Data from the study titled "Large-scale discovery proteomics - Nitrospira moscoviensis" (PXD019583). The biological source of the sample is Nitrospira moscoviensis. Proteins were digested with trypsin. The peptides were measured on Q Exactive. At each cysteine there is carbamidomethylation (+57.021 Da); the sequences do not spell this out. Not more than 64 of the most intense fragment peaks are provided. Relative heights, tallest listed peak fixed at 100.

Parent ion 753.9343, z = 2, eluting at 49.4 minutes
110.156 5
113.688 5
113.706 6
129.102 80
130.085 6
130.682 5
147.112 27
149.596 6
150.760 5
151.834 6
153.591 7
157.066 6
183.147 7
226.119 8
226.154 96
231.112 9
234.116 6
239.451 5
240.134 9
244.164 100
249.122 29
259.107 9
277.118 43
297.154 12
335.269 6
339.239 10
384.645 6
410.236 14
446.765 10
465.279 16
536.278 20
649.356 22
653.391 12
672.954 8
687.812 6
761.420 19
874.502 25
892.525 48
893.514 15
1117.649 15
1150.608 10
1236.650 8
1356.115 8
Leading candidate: EFLPKPAAPAGAIPK
ID confidence: 0.90
Next best: nothing close
Modified residues: none | Monoisotopic mass: 1505.8606 Da | Intensity explained: 72% | Backbone bonds with an ion: 7 of 14 | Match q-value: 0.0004 | Source protein: 2-oxoacid:ferredoxin oxidoreductase, beta subunit (forB, A0A0K2G8D4) | Protein positions: 284-298 | Protein's organism: Nitrospira moscoviensis | Precursor neutral mass: 1505.854 Da | Stretches of unproven order: E1-F2, P4-K5, P6-A8, P9-A12
Peak assignments:
110.156 5 unknown
113.688 5 unknown
113.706 6 unknown
129.102 80 y1-H2O
130.085 6 y1-NH3
130.682 5 unknown
147.112 27 y1
149.596 6 unknown
150.760 5 unknown
151.834 6 unknown
153.591 7 unknown
157.066 6 unknown
183.147 7 unknown
226.119 8 int. PAG
226.154 96 y2-H2O
231.112 9 unknown
234.116 6 unknown
239.451 5 unknown
240.134 9 int. PAA
244.164 100 y2
249.122 29 a2
259.107 9 b2-H2O
277.118 43 b2
297.154 12 int. APAG
335.269 6 unknown
339.239 10 y3-H2O
384.645 6 unknown
410.236 14 int. PAGAI
446.765 10 y10++
465.279 16 int. PKPAA
536.278 20 unknown
649.356 22 unknown
653.391 12 y7
672.954 8 unknown
687.812 6 unknown
761.420 19 unknown
874.502 25 unknown
892.525 48 y10
893.514 15 unknown
1117.649 15 y12
1150.608 10 b12
1236.650 8 unknown
1356.115 8 unknown